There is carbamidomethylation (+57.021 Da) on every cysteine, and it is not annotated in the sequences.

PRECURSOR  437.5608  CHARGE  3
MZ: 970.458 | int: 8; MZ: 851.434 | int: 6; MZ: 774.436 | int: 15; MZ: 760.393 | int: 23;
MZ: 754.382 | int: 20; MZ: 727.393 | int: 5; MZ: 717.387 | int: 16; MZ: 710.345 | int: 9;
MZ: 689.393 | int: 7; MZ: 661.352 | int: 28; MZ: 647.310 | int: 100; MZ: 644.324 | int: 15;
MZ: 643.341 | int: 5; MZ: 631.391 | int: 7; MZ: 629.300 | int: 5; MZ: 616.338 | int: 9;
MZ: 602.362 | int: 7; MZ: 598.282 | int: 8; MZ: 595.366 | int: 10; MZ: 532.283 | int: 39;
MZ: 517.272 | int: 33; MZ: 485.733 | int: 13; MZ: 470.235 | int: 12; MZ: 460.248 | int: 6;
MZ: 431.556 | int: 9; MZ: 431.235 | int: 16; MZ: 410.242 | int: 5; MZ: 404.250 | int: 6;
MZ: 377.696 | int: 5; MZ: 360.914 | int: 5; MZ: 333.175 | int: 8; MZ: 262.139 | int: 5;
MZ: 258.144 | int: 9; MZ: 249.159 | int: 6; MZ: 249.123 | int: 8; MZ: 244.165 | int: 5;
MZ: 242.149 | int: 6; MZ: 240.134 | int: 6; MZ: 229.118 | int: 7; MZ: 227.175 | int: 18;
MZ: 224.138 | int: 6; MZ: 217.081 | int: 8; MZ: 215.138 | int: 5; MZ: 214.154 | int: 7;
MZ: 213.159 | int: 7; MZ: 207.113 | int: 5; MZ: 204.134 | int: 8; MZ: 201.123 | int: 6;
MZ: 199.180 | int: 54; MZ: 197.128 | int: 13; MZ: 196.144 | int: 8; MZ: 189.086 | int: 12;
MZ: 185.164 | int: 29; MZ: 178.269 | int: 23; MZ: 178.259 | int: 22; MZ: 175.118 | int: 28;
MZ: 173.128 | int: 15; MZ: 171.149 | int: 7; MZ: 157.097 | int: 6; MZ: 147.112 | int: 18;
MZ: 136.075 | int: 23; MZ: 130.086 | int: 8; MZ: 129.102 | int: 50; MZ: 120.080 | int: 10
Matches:
1. QLVSEGNIHADK: secure, 99%
Mods: none | Molecular formula: C55H91N17O20 | Monoisotopic mass: 1309.6626 Da | Precursor mass error: -1.6 ppm | Cleavages seen: 7 of 11 | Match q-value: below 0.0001 | From protein: Spectrin beta chain (SPTBN2, A0A096MRI4) | Location: 1237-1248 | Measured neutral mass: 1309.661 Da
Ions assigned:
y_1: 147.112
y_2: 262.139
y_3: 333.175
y_4: 470.235
y_7: 754.382
y_7++: 377.696
y_9: 970.458
y_9++: 485.733
b_2: 242.149
y_1-H2O: 129.102
y_1-NH3: 130.086
b_2-H2O: 224.138
b_4-H2O: 410.242
b_7-H2O: 710.345
a_2: 214.154
prec-H2O+++: 431.556
Likely co-fragmented peptide: VLQESGLK/2 at m/z 437.25, with b_2 213.159, y_4 404.250, y_6 661.352, b_7 727.393, y_7 774.436

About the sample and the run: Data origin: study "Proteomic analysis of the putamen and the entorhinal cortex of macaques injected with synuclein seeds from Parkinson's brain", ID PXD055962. Conditions of this sample: organism: Papio (baboon). Cleavage enzyme: trypsin. The mass spectrometer used was Orbitrap Fusion Lumos, with HCD as the fragmentation method.